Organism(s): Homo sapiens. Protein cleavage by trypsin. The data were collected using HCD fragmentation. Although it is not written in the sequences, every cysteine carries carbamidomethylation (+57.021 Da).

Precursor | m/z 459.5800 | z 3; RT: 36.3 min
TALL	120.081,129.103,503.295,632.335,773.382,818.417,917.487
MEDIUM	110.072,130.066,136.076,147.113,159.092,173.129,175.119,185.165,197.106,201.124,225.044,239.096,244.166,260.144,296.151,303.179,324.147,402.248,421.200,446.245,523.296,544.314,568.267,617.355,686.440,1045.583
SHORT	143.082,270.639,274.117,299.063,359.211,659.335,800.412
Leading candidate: LSMKVWETVQR
ID confidence: 0.90
Molecular formula: C61H101N17O17S; Monoisotopic mass: 1375.7282 Da; Precursor mass error: -7.3 ppm; Measured neutral mass: 1375.718 Da
Peak identities:
175.119,y1
303.179,y2
402.248,y3
503.295,y4
632.335,y5
818.417,y6
917.487,y7
1045.583,y8
523.296,y8^2
201.124,b2
800.412,y6-H2O
173.129,a2
260.144,internal MK
359.211,internal MKV
446.245,internal SMKV
159.092,Imm-W